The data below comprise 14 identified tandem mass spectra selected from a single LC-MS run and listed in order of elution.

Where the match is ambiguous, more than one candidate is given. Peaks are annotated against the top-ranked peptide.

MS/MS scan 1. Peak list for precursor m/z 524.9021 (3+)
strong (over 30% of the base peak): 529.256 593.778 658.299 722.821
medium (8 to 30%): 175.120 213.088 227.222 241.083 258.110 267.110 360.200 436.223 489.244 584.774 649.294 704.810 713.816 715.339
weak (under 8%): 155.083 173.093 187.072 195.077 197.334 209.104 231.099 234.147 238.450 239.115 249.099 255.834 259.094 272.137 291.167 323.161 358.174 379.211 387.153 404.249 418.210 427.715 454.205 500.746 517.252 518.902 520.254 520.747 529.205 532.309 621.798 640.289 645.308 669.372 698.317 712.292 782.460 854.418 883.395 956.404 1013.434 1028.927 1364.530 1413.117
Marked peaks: 175.120 [y1 +R], 360.200 [y3 +AN], 489.244 [y4 +E], 715.339 [y6 +PE], 358.174 [y6^2+], 436.223 [y7^2+ +R], 500.746 [y8^2+ +E], 529.256 [y9^2+ +G], 593.778 [y10^2+ +E], 658.299 [y11^2+ +E], 722.821 [y12^2+ +E], 258.110 [b3 +GAE], 387.153 [b4 +E], 272.137 [y2-NH3], 698.317 [y6-NH3], 854.418 [y7-NH3], 427.715 [y7-NH3^2+], 520.254 [y9-H2O^2+], 520.747 [y9-NH3^2+], 584.774 [y10-H2O^2+], 649.294 [y11-H2O^2+], 713.816 [y12-H2O^2+], 518.902 [prec-H2O^3+], 187.072 [internal EG], 231.099 [internal EE-CO], 241.083 [internal EE-H2O], 259.094 [internal EE]
Likeliest peptide: GAEEEGERPEEANR, 0.99
Bonds covered: 10 of 13

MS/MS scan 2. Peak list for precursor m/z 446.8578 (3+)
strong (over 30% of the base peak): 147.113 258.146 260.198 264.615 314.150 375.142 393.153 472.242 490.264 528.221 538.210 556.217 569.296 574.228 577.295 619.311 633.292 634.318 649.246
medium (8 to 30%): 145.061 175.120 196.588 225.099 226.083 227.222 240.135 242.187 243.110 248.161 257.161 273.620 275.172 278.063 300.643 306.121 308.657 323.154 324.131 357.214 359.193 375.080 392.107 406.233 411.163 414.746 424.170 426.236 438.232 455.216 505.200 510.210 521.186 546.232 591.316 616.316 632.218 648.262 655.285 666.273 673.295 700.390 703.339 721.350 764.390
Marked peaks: 147.113 [y1 +K], 275.172 [y2 +Q], 424.170 [y3 +C[+45.9877]], 538.210 [y4 +N], 666.273 [y5 +Q], 324.131 [b3 +EGH], 411.163 [b4 +S], 574.228 [b5 +Y], 673.295 [b6 +V], 257.161 [y2-H2O], 258.146 [y2-NH3], 521.186 [y4-NH3], 649.246 [y5-NH3], 306.121 [b3-H2O], 393.153 [b4-H2O], 556.217 [b5-H2O], 655.285 [b6-H2O], 546.232 [a5], 392.107 [internal QNC[+45.9877]]
Likeliest peptide: EGHSYVQNC[+45.9877]QK, 0.90
Probably co-isolated: KLDDFSGSNQTK, 3+, precursor 447.22. Ions: 242.187 [b2], 248.161 [y2], 357.214 [b3], 472.242 [b4], 490.264 [y4], 577.295 [y5], 619.311 [b5], 634.318 [y6], 721.350 [y7]

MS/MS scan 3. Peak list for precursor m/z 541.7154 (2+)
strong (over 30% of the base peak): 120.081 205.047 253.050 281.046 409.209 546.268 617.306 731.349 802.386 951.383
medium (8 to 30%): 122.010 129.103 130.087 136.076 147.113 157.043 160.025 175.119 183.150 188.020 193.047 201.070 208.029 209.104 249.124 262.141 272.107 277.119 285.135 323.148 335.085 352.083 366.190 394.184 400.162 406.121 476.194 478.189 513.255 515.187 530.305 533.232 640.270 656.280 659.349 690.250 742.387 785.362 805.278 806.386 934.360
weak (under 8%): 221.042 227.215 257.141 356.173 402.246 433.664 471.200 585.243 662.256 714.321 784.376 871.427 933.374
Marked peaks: 147.113 [y1 +K], 262.141 [y2 +D], 409.209 [y3 +F], 546.268 [y4 +H], 617.306 [y5 +A], 731.349 [y6 +N], 802.386 [y7 +A], 951.383 [y8 +C[+45.9877]], 476.194 [y8^2+], 281.046 [b2 +MC[+45.9877]], 352.083 [b3 +A], 129.103 [y1-H2O], 130.087 [y1-NH3], 714.321 [y6-NH3], 784.376 [y7-H2O], 785.362 [y7-NH3], 933.374 [y8-H2O], 934.360 [y8-NH3], 253.050 [a2], 193.047 [internal C[+45.9877]A-CO], 209.104 [internal AH], 221.042 [internal C[+45.9877]A], 257.141 [internal HF-CO], 285.135 [internal HF], 323.148 [internal NAH], 335.085 [internal C[+45.9877]AN], 356.173 [internal AHF], 394.184 [internal ANAH], 400.162 [internal HFD], 406.121 [internal C[+45.9877]ANA], 471.200 [internal AHFD], 120.081 [immonium F]
Likeliest peptide: MC[+45.9877]ANAHFDK, 0.90

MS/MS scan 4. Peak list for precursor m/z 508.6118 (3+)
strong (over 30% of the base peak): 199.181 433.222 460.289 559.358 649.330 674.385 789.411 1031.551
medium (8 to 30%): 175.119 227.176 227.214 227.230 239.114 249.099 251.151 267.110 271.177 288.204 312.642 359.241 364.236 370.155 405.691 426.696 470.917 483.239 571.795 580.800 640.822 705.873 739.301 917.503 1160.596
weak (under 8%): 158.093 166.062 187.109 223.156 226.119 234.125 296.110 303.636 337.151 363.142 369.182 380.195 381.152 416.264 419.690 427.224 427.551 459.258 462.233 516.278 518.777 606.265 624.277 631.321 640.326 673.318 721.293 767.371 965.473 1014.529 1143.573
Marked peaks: 175.119 [y1 +R], 288.204 [y2 +L], 359.241 [y3 +A], 460.289 [y4 +T], 559.358 [y5 +V], 674.385 [y6 +D], 789.411 [y7 +D], 917.503 [y8 +K], 459.258 [y8^2+], 1031.551 [y9 +N], 516.278 [y9^2+], 1160.596 [y10 +E], 580.800 [y10^2+], 649.330 [y11^2+ +H], 433.222 [y11^3+], 705.873 [y12^2+ +L], 470.917 [y12^3+], 227.176 [b2 +IL], 364.236 [b3 +H], 965.473 [b8], 483.239 [b8^2+], 158.093 [y1-NH3], 271.177 [y2-NH3], 1014.529 [y9-NH3], 1143.573 [y10-NH3], 571.795 [y10-H2O^2+], 640.326 [y11-H2O^2+], 640.822 [y11-NH3^2+], 199.181 [a2], 223.156 [internal LH-CO], 239.114 [internal HE-CO], 249.099 [internal HE-H2O], 251.151 [internal LH], 267.110 [internal HE], 363.142 [internal HEN-H2O], 380.195 [internal LHE], 381.152 [internal HEN]
Likeliest peptide: ILHENKDDVTALR, 0.99
Bonds covered: 12 of 12

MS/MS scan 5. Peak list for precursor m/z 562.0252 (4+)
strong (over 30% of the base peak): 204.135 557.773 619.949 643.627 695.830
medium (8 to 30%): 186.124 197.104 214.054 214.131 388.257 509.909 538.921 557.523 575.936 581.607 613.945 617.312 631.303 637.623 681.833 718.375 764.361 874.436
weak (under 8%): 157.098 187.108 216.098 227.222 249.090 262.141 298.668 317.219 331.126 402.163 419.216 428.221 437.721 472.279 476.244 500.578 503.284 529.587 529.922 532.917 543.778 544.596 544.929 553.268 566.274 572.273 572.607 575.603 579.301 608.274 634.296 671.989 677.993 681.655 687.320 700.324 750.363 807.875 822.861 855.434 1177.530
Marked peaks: 204.135 [y2 +GK], 317.219 [y3 +L], 388.257 [y4 +A], 503.284 [y5 +D], 718.375 [y7 +SQ], 855.434 [y8 +H], 428.221 [y8^2+], 566.274 [y10^2+ +FE], 677.993 [y18^3+], 214.131 [b2 +GR], 298.668 [b5^2+ +PER], 476.244 [b9^2+], 557.773 [b10^2+ +Y], 631.303 [b11^2+ +F], 695.830 [b12^2+ +E], 764.361 [b13^2+ +H], 509.909 [b13^3+], 807.875 [b14^2+ +S], 538.921 [b14^3+], 581.607 [b15^3+ +Q], 619.949 [b16^3+ +D], 643.627 [b17^3+ +A], 700.324 [b19^3+ +LG], 186.124 [y2-H2O], 187.108 [y2-NH3], 419.216 [y8-H2O^2+], 197.104 [b2-NH3], 579.301 [b5-NH3], 687.320 [b12-NH3^2+], 557.523 [prec-H2O^4+], 216.098 [internal SQ], 331.126 [internal SQD], 402.163 [internal SQDA]
Likeliest peptide: GRPERPNSGYFEHSQDALGK, 0.99
Bonds covered: 13 of 19

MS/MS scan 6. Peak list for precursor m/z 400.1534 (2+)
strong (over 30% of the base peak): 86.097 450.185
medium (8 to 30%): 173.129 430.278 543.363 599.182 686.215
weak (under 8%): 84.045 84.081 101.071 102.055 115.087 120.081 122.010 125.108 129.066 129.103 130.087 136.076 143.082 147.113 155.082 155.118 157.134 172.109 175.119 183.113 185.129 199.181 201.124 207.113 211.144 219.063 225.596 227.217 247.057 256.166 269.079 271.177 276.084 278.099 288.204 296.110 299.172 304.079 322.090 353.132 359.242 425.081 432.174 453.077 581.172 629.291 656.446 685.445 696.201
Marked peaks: 147.113 [y1 +K], 296.110 [y2 +C[+45.9877]], 353.132 [y3 +G], 450.185 [y4 +P], 225.596 [y4^2+], 599.182 [y5 +C[+45.9877]], 686.215 [y6 +S], 201.124 [b2 +LS], 129.103 [y1-H2O], 130.087 [y1-NH3], 278.099 [y2-H2O], 432.174 [y4-H2O], 183.113 [b2-H2O], 173.129 [a2], 155.082 [internal PG], 219.063 [internal C[+45.9877]P-CO], 247.057 [internal C[+45.9877]P], 304.079 [internal C[+45.9877]PG], 453.077 [internal C[+45.9877]PGC[+45.9877]], 84.081 [immonium K-NH3], 86.097 [immonium L/I]
Likeliest peptide: LSC[+45.9877]PGC[+45.9877]K, 0.90

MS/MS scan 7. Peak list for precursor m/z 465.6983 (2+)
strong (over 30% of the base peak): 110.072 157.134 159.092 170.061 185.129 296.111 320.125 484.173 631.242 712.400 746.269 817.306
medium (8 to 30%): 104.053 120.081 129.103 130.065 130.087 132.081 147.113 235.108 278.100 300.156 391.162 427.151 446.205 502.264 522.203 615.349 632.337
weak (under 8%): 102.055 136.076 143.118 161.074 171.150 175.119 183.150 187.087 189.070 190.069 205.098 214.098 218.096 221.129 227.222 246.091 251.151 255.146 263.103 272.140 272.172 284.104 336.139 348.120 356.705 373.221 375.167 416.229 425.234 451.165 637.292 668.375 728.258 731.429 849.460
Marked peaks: 147.113 [y1 +K], 296.111 [y2 +C[+45.9877]], 427.151 [y3 +M], 484.173 [y4 +G], 631.242 [y5 +F], 746.269 [y6 +D], 817.306 [y7 +A], 185.129 [b2 +IA], 300.156 [b3 +D], 129.103 [y1-H2O], 130.087 [y1-NH3], 278.100 [y2-H2O], 728.258 [y6-H2O], 157.134 [a2], 161.074 [internal GM-CO], 189.070 [internal GM], 205.098 [internal FG], 235.108 [internal DF-CO], 263.103 [internal DF], 320.125 [internal DFG], 336.139 [internal FGM], 391.162 [internal ADFG], 451.165 [internal DFGM], 104.053 [immonium M], 120.081 [immonium F]
Likeliest peptide: IADFGMC[+45.9877]K, 0.90

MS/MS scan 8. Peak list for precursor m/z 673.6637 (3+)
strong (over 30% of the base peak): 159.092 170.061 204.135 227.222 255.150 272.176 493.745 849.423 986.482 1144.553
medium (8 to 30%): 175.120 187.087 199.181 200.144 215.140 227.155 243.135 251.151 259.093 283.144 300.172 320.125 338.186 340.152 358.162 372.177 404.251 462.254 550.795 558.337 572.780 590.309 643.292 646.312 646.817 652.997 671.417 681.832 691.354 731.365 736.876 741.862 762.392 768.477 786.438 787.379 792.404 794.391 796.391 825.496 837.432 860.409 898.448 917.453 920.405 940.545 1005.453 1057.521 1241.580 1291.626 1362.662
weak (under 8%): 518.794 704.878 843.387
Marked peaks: 175.120 [y1 +R], 272.176 [y2 +P], 590.309 [y5 +GFN], 691.354 [y6 +T], 792.404 [y7 +T], 849.423 [y8 +G], 986.482 [y9 +H], 493.745 [y9^2+], 1057.521 [y10 +A], 1144.553 [y11 +S], 572.780 [y11^2+], 1291.626 [y12 +F], 646.312 [y12^2+], 1362.662 [y13 +A], 681.832 [y13^2+], 731.365 [y14^2+ +V], 860.409 [y16^2+ +EE], 300.172 [b2 +WL], 255.150 [y2-NH3], 787.379 [y15-NH3^2+], 215.140 [internal LE-CO], 243.135 [internal LE], 259.093 [internal EE], 340.152 [internal EEV-H2O], 358.162 [internal EEV], 372.177 [internal LEE], 159.092 [immonium W], 646.817 [y12^2+ iso1]
Likeliest peptide: WLEEVAFSAHGTTGFNPR, 0.99
Bonds covered: 13 of 17
Probably co-isolated: IHSLQEQLENGPIAQLAR, 3+, precursor 673.03. Ions: 251.151 [b2], 338.186 [b3], 558.337 [y5], 768.477 [y7], 825.496 [y8]

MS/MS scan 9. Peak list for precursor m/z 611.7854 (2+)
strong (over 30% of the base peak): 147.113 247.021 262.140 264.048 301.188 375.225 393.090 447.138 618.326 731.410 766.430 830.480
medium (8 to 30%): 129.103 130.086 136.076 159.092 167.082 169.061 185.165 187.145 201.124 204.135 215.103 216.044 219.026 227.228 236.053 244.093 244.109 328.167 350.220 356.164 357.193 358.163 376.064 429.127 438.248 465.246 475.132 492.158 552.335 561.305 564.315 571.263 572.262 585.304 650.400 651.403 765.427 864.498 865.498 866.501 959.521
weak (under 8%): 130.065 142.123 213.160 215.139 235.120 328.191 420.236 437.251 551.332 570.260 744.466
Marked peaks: 147.113 [y1 +K], 262.140 [y2 +D], 375.225 [y3 +L], 561.305 [y4 +W], 618.326 [y5 +G], 731.410 [y6 +I], 830.480 [y7 +V], 959.521 [y8 +E], 264.048 [b2 +C[+45.9877]N], 393.090 [b3 +E], 492.158 [b4 +V], 129.103 [y1-H2O], 130.086 [y1-NH3], 247.021 [b2-NH3], 376.064 [b3-NH3], 475.132 [b4-NH3], 236.053 [a2], 185.165 [internal VI-CO], 213.160 [internal VI], 244.093 [internal NE], 244.109 [internal GW], 357.193 [internal IGW], 159.092 [immonium W]
Likeliest peptide: C[+45.9877]NEVIGWLDK, 0.90

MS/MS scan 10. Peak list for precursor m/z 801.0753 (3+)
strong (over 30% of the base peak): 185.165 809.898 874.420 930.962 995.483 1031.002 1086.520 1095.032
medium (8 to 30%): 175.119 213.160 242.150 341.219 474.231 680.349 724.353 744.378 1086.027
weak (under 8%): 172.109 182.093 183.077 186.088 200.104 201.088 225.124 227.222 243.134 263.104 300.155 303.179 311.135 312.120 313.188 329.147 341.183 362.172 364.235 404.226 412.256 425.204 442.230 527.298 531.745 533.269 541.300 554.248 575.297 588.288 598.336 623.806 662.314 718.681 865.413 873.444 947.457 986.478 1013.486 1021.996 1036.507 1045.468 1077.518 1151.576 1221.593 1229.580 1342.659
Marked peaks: 175.119 [y1 +R], 303.179 [y2 +Q], 404.226 [y3 +T], 533.269 [y4 +E], 662.314 [y5 +E], 947.457 [y7 +RE], 474.231 [y7^2+], 531.745 [y8^2+ +D], 588.288 [y9^2+ +L], 623.806 [y10^2+ +A], 680.349 [y11^2+ +L], 744.378 [y12^2+ +Q], 809.898 [y13^2+ +M], 874.420 [y14^2+ +E], 930.962 [y15^2+ +L], 995.483 [y16^2+ +E], 1031.002 [y17^2+ +A], 1095.032 [y18^2+ +Q], 1151.576 [y19^2+ +L], 213.160 [b2 +VL], 341.219 [b3 +Q], 412.256 [b4 +A], 541.300 [b5 +E], 1229.580 [y10-NH3], 1342.659 [y11-NH3], 865.413 [y14-H2O^2+], 986.478 [y16-H2O^2+], 1021.996 [y17-H2O^2+], 1086.027 [y18-H2O^2+], 1086.520 [y18-NH3^2+], 185.165 [a2], 172.109 [internal QA-CO], 183.077 [internal AE-H2O], 200.104 [internal QA], 201.088 [internal AE], 225.124 [internal EL-H2O], 242.150 [internal LQ], 243.134 [internal EL], 300.155 [internal ALD], 311.135 [internal QAE-H2O], 313.188 [internal LQA], 329.147 [internal QAE], 442.230 [internal LQAE]
Likeliest peptide: VLQAELEMQLALDREEETQR, 0.99
Bonds covered: 18 of 19

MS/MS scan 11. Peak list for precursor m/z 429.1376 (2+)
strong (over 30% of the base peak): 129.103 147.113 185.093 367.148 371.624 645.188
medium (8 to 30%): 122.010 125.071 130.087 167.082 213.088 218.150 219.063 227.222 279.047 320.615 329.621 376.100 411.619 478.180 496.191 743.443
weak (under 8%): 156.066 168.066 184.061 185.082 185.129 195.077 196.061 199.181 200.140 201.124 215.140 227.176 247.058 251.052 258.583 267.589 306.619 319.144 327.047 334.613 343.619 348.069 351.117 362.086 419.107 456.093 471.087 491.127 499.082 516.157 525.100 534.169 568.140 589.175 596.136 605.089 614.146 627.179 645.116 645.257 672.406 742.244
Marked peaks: 147.113 [y1 +K], 218.150 [y2 +A], 367.148 [y3 +C[+45.9877]], 496.191 [y4 +E], 645.188 [y5 +C[+45.9877]], 742.244 [y6 +P], 371.624 [y6^2+], 213.088 [b2 +DP], 362.086 [b3 +C[+45.9877]], 491.127 [b4 +E], 129.103 [y1-H2O], 130.087 [y1-NH3], 200.140 [y2-H2O], 201.124 [y2-NH3], 478.180 [y4-H2O], 627.179 [y5-H2O], 195.077 [b2-H2O], 185.093 [a2], 219.063 [internal PC[+45.9877]-CO], 247.058 [internal PC[+45.9877]], 251.052 [internal C[+45.9877]E-CO], 279.047 [internal C[+45.9877]E], 376.100 [internal PC[+45.9877]E], 499.082 [internal C[+45.9877]EC[+45.9877]A], 525.100 [internal PC[+45.9877]EC[+45.9877]], 596.136 [internal PC[+45.9877]EC[+45.9877]A]
Likeliest peptide: DPC[+45.9877]EC[+45.9877]AK, 0.90

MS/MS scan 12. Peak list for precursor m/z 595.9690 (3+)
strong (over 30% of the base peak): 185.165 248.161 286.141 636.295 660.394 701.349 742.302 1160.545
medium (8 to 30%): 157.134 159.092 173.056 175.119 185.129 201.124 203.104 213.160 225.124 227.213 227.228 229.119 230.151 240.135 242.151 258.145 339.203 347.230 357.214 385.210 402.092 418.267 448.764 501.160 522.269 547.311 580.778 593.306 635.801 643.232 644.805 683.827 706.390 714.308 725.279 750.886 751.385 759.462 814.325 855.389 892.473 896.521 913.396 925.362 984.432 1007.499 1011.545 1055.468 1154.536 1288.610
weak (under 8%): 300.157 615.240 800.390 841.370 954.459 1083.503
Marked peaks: 248.161 [y2 +TK], 347.230 [y3 +V], 418.267 [y4 +A], 547.311 [y5 +E], 660.394 [y6 +I], 759.462 [y7 +V], 896.521 [y8 +H], 448.764 [y8^2+], 1011.545 [y9 +D], 1160.545 [y10 +C[+45.9877]], 580.778 [y10^2+], 1288.610 [y11 +Q], 644.805 [y11^2+], 701.349 [y12^2+ +L], 750.886 [y13^2+ +V], 173.056 [b2 +GD], 286.141 [b3 +L], 385.210 [b4 +V], 230.151 [y2-H2O], 201.124 [y4-NH3^2+], 635.801 [y11-H2O^2+], 636.295 [y11-NH3^2+], 258.145 [a3], 357.214 [a4], 185.165 [internal LV-CO], 213.160 [internal LV], 229.119 [internal DL], 242.151 [internal LQ], 402.092 [internal C[+45.9877]DH], 501.160 [internal C[+45.9877]DHV], 751.385 [y13^2+ iso1]
Likeliest peptide: GDLVLQC[+45.9877]DHVIEAVTK, 0.90
Probably co-isolated: AIDWLAFAER, 2+, precursor 596.31. Ions: 175.119 [y1], 185.129 [b2], 300.157 [b3], 522.269 [y4], 593.306 [y5], 706.390 [y6], 892.473 [y7], 1007.499 [y8]

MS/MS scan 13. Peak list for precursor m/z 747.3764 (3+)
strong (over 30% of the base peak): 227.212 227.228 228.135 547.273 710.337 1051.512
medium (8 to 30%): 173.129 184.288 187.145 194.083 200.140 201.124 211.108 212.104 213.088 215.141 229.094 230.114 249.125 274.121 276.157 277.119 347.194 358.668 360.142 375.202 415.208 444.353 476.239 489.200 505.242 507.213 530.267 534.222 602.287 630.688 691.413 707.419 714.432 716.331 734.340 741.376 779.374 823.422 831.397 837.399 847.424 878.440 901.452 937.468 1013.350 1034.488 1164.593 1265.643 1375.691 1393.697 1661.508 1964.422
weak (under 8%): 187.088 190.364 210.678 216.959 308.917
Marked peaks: 276.157 [y2 +EK], 347.194 [y3 +A], 476.239 [y4 +E], 547.273 [y5 +A], 710.337 [y6 +Y], 823.422 [y7 +L], 937.468 [y8 +N], 1051.512 [y9 +N], 1164.593 [y10 +L], 1265.643 [y11 +T], 1393.697 [y12 +Q], 228.135 [b2 +VQ], 375.202 [b3 +F], 734.340 [b6 +EET], 847.424 [b7 +I], 1034.488 [y9-NH3], 1375.691 [y12-H2O], 211.108 [b2-NH3], 716.331 [b6-H2O], 200.140 [a2], 741.376 [prec-H2O^3+], 187.145 [internal TI-CO], 212.104 [internal QT-H2O], 215.141 [internal TI], 229.094 [internal NN], 230.114 [internal QT], 249.125 [internal FE-CO], 277.119 [internal FE], 360.142 [internal EET], 505.242 [internal NNLY], 507.213 [internal FEET], 534.222 [internal QFEE]
Likeliest peptide: VQFEETIQTLNNLYAEAEK, 0.99
Bonds covered: 14 of 18

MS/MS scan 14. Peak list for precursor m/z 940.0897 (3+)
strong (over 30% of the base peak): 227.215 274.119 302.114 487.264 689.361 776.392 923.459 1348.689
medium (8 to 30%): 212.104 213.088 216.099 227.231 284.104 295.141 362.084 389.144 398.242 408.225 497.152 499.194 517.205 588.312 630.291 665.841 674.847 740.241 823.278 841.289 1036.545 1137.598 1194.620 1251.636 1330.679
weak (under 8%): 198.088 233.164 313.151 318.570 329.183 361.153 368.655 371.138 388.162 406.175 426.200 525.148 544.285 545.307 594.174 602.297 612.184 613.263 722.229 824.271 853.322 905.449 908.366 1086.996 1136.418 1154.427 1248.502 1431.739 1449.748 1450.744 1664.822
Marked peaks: 487.264 [y5], 588.312 [y6 +T], 689.361 [y7 +T], 776.392 [y8 +S], 923.459 [y9 +F], 1036.545 [y10 +L], 1137.598 [y11 +T], 1194.620 [y12 +G], 1251.636 [y13 +G], 1348.689 [y14 +P], 674.847 [y14^2+], 1449.748 [y15 +T], 1664.822 [y17 +SQ], 302.114 [b2 +DW], 389.144 [b3 +S], 517.205 [b4 +Q], 630.291 [b5 +L], 1154.427 [b9], 905.449 [y9-H2O], 1330.679 [y14-H2O], 665.841 [y14-H2O^2+], 1431.739 [y15-H2O], 284.104 [b2-H2O], 371.138 [b3-H2O], 499.194 [b4-H2O], 613.263 [b5-NH3], 1136.418 [b9-H2O], 274.119 [a2], 361.153 [a3], 602.297 [a5], 198.088 [internal SQ-H2O], 212.104 [internal PGG], 213.088 [internal PD], 216.099 [internal SQ], 313.151 [internal TPGG], 329.183 [internal SQL], 362.084 [internal PDC[+45.9877]], 525.148 [internal PDC[+45.9877]Y], 612.184 [internal PDC[+45.9877]YS], 740.241 [internal PDC[+45.9877]YSQ], 1450.744 [y15 iso1]
Likeliest peptide: DWSQLPDC[+45.9877]YSQTPGGTLFSTTPGGTR, 0.90

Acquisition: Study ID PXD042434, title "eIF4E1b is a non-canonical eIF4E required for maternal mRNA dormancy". The sample analysed here came from Danio rerio. The proteins had been digested by trypsin. The data were collected using HCD fragmentation.